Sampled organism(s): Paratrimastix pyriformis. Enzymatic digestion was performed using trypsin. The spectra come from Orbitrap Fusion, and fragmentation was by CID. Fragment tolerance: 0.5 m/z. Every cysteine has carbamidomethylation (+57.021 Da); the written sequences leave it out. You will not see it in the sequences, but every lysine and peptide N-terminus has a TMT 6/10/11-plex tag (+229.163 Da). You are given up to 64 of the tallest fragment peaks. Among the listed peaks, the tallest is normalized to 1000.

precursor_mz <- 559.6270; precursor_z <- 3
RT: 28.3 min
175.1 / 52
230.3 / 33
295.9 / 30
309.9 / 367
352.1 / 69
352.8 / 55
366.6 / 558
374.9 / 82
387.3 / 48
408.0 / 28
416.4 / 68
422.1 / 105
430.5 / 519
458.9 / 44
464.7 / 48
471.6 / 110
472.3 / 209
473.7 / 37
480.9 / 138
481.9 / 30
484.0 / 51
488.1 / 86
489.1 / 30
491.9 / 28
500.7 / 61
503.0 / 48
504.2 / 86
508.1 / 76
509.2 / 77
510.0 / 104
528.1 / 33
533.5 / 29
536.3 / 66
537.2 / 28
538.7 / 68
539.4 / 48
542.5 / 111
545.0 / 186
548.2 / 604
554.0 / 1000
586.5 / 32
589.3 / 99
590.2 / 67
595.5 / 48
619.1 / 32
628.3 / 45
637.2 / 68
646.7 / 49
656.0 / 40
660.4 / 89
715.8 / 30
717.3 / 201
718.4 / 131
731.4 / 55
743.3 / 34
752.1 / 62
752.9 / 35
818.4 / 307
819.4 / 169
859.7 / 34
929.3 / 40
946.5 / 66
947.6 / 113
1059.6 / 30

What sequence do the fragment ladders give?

The precursor sits at m/z 559.6270 with charge 3+, so the neutral mass is 1675.859 Da.

y series from the C-terminal end, starting value H2O + H+ (19.018):
y1 175.1: +156.1 = R
y3 387.3: +212.2 = tentatively D + P, or L/I + V, order unknown
y4 488.1: +100.8 = T
y5 589.3: +101.2 = T
y6 660.4: +71.1 = A
y7 717.3: +56.9 = G
y8 818.4: +101.1 = T
y9 946.5: +128.1 = Q
y10 1059.6: +113.1 = L/I
How far from the last y ion to MH+? 617.3 = a stretch that the mass alone does not identify

b series, read from the N-terminus, starting from a proton (1.007):
b2 504.2: +503.2 = tentatively C(+57.02) + N, or H + H, after taking off the terminal +229.16, order unknown
b4 731.4: +227.2 = tentatively A + R, or L/I + N, or Q + V, order unknown

Given the precursor mass, the b ion at 504.2 and the y ion at 1059.6 break bonds that are 114.1 apart: N

From these steps alone: <503.2>NLQTGATT<212.2>R. Each L may be isoleucine.

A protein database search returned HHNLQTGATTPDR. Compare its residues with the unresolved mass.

503.2: [TMT6plex]-HH, 503.281 by calculation
212.2: PD, 212.080 by calculation
The whole peptide comes to 1675.859 Da, against 1675.859 measured.

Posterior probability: 99%
Ion assignments: {"175.1": "y1+", "309.9": "b3++", "366.6": "b4++", "387.3": "y3+", "430.5": "b5++", "473.7": "y9++", "480.9": "b6++", "488.1": "y4+", "489.1": "y4+ isotope", "504.2": "b2+", "545.0": "b8++", "554.0": "prec-H2O+++", "589.3": "y5+", "595.5": "b9++", "656.0": "y12++", "660.4": "y6+", "717.3": "y7+", "731.4": "b4+", "752.1": "b12++", "818.4": "y8+", "819.4": "y8+ isotope", "946.5": "y9+", "1059.6": "y10+"}